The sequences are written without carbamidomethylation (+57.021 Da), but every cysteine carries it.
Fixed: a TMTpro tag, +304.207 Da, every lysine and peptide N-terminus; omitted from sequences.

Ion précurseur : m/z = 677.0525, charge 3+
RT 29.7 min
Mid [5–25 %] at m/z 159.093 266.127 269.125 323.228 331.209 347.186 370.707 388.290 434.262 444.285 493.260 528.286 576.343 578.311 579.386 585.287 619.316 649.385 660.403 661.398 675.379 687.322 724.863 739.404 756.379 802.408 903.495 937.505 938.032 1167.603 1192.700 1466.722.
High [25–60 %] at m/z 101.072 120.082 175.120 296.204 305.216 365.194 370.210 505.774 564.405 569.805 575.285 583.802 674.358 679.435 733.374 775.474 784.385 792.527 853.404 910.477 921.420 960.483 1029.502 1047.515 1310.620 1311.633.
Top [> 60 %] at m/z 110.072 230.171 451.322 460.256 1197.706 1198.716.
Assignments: 451.32 (y1); 564.41 (y2); 679.44 (y3); 792.53 (y4); 739.40 (b3); 370.21 (b3(2+)); 910.48 (b5); 583.80 (b7(2+)); 619.32 (b8(2+)); 733.37 (b10(2+)); 331.21 (y3-H2O(2+)); 575.29 (b7-NH3(2+)); 724.86 (b10-NH3(2+)); 101.07 (Imm-Q); 305.22 (cleaved tag)
Leading candidate: RYDGNQQALDLK [99%]
Elemental formula: C76[13C]14H147N21[15N]4O27; Calculated mass: 2028.1249 Da; Precursor mass error: +5.3 ppm; Matched intensity: 29%; Cleavages seen: 7 of 11; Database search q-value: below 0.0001; Organism: Mus musculus; Precursor neutral mass: 2028.136 Da; Residues whose order the peaks leave open: R1-D3, G4-N5

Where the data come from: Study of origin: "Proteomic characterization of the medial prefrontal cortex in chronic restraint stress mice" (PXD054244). Sampled organism(s): Mus musculus. The sample: material: medial prefrontal cortex. The protease here was trypsin. The measurements were made on Orbitrap Fusion Lumos.